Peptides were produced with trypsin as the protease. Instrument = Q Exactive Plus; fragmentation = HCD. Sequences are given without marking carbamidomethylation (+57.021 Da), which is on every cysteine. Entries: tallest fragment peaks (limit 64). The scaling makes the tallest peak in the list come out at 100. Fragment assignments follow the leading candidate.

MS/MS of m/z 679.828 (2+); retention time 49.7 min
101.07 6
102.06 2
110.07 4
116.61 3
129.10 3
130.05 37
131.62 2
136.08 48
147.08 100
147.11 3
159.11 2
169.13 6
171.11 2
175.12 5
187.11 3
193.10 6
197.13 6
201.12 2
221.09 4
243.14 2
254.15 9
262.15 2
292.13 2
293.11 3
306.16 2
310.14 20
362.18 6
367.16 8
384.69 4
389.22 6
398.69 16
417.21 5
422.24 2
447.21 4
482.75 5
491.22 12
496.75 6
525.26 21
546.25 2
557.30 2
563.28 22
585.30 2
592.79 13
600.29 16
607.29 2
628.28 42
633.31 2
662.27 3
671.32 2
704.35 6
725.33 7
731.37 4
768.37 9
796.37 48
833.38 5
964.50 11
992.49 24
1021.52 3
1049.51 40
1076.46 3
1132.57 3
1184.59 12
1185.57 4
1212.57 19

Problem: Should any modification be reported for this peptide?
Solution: Yes. What should be reported: cyclisation to pyroglutamate on the N-terminus.

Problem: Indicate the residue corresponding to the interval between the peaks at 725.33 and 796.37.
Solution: Delta = 71.04; match: alanine (A) (residue mass 71.04).

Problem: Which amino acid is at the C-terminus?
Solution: Glutamine, Q.

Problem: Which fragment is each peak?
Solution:
y1: 147.08
y2: 310.14
y3: 367.16
y5: 563.28
y7: 731.37
b3: 362.18
b4: 491.22
b5: 628.28
b6: 725.33
b7: 796.37
b7 2+: 398.69
b8 2+: 447.21
b9: 992.49
b9 2+: 496.75
b10: 1049.51
b10 2+: 525.26
b11: 1212.57
y1-NH3: 130.05
y2-H2O: 292.13
y2-NH3: 293.11
y5-NH3: 546.25
a2: 197.13
a5: 600.29
a7: 768.37
a9: 964.50
a10: 1021.52
a11: 1184.59
precursor-NH3 2+: 671.32
internal GY-CO: 193.10
internal GY: 221.09
internal PVG: 254.15
internal HPA: 306.16
internal PVGY: 417.21
internal PAPVG: 422.24
internal PAPVGY: 585.30
immonium Q: 101.07
immonium E: 102.06
immonium H: 110.07
immonium Y: 136.08

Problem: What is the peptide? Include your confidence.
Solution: [Gln->pyro-Glu]-QLHEHPAPVGYQ
Probability: 99%

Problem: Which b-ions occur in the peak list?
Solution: b3, b4, b5, b6, b7, b8, b9, b10 and b11.

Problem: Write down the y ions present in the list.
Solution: y1, y2, y3, y5 and y7.

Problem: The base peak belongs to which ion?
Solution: The ion at m/z 147.08 is y1, corresponding to the last residue (Q), charge 1+.